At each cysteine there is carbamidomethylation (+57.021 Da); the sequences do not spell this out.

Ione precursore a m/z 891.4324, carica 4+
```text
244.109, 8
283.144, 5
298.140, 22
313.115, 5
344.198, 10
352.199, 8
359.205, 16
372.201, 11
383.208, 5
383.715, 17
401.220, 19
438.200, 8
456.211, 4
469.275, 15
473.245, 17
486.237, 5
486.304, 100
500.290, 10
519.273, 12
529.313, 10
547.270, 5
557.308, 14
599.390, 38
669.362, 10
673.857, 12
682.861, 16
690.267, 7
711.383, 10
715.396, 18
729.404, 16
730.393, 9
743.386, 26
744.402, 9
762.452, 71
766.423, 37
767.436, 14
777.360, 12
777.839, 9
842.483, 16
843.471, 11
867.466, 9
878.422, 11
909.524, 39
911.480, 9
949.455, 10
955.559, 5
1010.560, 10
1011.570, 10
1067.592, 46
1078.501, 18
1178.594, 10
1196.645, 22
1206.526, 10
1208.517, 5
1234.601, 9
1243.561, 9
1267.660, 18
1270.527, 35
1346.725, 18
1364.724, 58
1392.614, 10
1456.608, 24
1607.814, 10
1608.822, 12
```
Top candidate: KPWM[+15.9949]TFCSSEWPVFGVGWPAEGTFYLPTIR
P(correct): 0.90
Modifications: oxidation on M4 | Calculated mass: 3561.6890 Da | Explained intensity: 64% | Bonds covered: 12 of 29 | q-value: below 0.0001 | From protein: LOC72520 protein (LOC72520, Q811J2) | Location: 82-111 | Organism: Mus musculus
Assignments: 244.109: internal GW, 298.140: internal PAE, 344.198: internal PVF, 383.208: internal WPV, 401.220: internal PVFG, 456.211: internal PAEGT, 469.275: y4-NH3, 486.304: y4, 500.290: internal PVFGV, 557.308: internal PVFGVG, 599.390: y5, 673.857: y12-H2O++, 682.861: y12++, 743.386: b6-CH4SO, 762.452: y6, 909.524: y7, 1010.560: y8, 1011.570: y8 isotope, 1067.592: y9, 1196.645: y10, 1206.526: b10-CH4SO, 1267.660: y11, 1270.527: b10, 1346.725: y12-H2O, 1364.724: y12, 1392.614: b24-NH3++, 1456.608: b11, 1607.814: y14, 1608.822: y14 isotope

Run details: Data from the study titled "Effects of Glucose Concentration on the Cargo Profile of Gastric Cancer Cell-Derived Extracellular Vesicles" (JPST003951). Species of origin: Mus musculus. Experimental condition: strain: GAN-KP gastric cancer cells; material: extracellular vesicles from conditioned medium. The digesting enzyme was trypsin. Mass spectrometer used: Q Exactive.